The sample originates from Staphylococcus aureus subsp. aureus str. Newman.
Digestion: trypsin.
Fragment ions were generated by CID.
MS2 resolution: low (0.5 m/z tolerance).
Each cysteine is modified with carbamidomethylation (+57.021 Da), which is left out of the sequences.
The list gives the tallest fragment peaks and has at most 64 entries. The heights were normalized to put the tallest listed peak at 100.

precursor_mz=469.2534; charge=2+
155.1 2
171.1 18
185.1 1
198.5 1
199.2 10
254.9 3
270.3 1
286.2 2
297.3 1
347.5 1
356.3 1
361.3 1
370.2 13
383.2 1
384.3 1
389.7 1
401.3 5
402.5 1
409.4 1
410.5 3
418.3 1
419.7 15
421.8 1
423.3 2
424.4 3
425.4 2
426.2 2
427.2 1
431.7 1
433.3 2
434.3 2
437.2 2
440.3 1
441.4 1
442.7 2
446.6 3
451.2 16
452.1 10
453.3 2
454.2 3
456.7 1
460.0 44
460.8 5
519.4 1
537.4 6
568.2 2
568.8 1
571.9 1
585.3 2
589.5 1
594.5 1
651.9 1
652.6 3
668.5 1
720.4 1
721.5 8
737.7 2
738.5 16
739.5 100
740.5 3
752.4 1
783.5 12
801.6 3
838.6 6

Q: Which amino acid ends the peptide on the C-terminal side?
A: Lysine, K.

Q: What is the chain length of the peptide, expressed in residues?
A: Number of residues: 8.

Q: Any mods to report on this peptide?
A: Yes, a heavy SILAC label on K5 and a heavy SILAC label on K8.

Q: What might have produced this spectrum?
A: VVSDK(+8.01)MDK(+8.01)
Posterior probability: 0.99

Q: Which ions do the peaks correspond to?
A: 171.1 a2, 199.2 b2, 370.2 y6 2+, 419.7 y7 2+, 460.0 prec-H2O 2+, 721.5 y6-H2O, 739.5 y6, 740.5 y6 M+1, 783.5 b7, 838.6 y7

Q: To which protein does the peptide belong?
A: Small ribosomal subunit protein uS17 (rpsQ, A6QJ83), residues 14 to 21.

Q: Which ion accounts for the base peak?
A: Peak m/z 739.5 -> y6: the last 6 residues (SDKMDK), charge 1+.

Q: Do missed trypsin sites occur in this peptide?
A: No missed cleavages.